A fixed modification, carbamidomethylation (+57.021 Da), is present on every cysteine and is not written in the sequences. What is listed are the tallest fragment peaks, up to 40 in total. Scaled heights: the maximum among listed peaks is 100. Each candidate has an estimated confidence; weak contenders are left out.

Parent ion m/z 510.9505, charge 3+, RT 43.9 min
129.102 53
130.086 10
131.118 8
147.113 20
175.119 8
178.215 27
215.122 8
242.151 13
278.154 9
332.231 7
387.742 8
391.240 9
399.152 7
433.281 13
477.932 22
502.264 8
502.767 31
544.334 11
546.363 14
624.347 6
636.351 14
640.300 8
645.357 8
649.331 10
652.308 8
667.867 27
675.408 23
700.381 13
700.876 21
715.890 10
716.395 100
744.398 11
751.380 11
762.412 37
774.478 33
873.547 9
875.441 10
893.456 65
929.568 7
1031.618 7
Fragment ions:
* 147.113 = y1
* 332.231 = y3
* 433.281 = y4
* 546.363 = y5
* 675.408 = y6
* 774.478 = y7
* 387.742 = y7 2+
* 873.547 = y8
* 1031.618 = y10
* 645.357 = y12 2+
* 242.151 = b2
* 129.102 = y1-H2O
* 130.086 = y1-NH3
* 636.351 = y12-H2O 2+
* 700.381 = y13-H2O 2+
* 700.876 = y13-NH3 2+
* 640.300 = b6-H2O
Candidates:
#1 IQEEGTVVELTGKK	high
Chemical formula: C66H115N17O24
Calculated mass: 1529.8301 Da
Precursor mass error: -0.3 ppm
Cleavages seen: 9 of 13
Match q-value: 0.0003
Order not shown by the fragments: I1-Q2, G5-T6, G12-K13
Another precursor seems to contribute: KMLEEIMK, charge 2, m/z 511.27; its peaks: y2 278.154, y3 391.240, y5 649.331, b6 744.398, y6 762.412, b7 875.441, y7 893.456

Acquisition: Organism: Macaca mulatta. Recorded for this sample: material: depleted plasma; health: cortical injury of primary motor cortex; time: 14 days after injury (before second infusion). Digestion enzyme: trypsin. Mass spectrometer Orbitrap Fusion Lumos, fragmentation HCD.